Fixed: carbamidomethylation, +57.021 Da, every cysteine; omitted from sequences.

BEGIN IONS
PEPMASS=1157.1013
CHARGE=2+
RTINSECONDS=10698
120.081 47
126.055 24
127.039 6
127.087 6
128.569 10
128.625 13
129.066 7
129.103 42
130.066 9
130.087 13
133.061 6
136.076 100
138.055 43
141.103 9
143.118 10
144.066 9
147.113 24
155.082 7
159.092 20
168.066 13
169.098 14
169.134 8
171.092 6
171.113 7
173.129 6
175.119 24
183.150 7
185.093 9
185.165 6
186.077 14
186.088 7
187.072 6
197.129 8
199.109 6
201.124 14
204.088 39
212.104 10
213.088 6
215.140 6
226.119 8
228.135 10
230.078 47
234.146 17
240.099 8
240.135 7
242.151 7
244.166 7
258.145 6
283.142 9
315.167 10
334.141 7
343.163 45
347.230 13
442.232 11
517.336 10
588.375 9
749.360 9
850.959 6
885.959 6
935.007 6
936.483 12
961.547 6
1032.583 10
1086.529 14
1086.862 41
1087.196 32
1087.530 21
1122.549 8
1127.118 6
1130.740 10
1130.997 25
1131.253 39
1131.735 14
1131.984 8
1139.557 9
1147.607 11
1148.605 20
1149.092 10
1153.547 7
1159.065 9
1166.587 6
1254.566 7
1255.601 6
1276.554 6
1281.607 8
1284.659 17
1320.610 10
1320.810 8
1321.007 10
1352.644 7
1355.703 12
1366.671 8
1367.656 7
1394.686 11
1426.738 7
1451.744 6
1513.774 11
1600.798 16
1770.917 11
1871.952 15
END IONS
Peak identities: 129.103 y1-H2O, 130.087 y1-NH3, 147.113 y1, 230.078 b2, 234.146 y2, 240.135 internal VTG-H2O, 242.151 internal AGL, 258.145 internal VTG, 315.167 a3, 343.163 b3, 347.230 y3, 442.232 b4, 517.336 y5, 588.375 y6, 885.959 y19^2, 936.483 y20^2, 1032.583 y11, 1147.607 y12, 1166.587 b12, 1281.607 b13, 1284.659 y13, 1352.644 b14, 1355.703 y14, 1426.738 y15, 1513.774 y16, 1600.798 y17, 1770.917 y19, 1871.952 y20
Putative IDs:
#1 DNLVTGLSSAAHDASQSAAGLLSK, secure, 99%
Modified residues: none
Monoisotopic mass: 2312.1608 Da
Precursor mass error: +11.8 ppm
Bonds covered: 17 of 23
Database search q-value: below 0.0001
Precursor neutral mass: 2312.188 Da

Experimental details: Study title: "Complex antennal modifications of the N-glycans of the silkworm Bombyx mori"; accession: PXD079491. The biological material was derived from Bombyx mori. Experimental condition: extract: HILIC glycopeptide enrichment, trypsin in-solution digest. Proteolysis: trypsin. MS instrument: Q Exactive HF | fragmentation: HCD.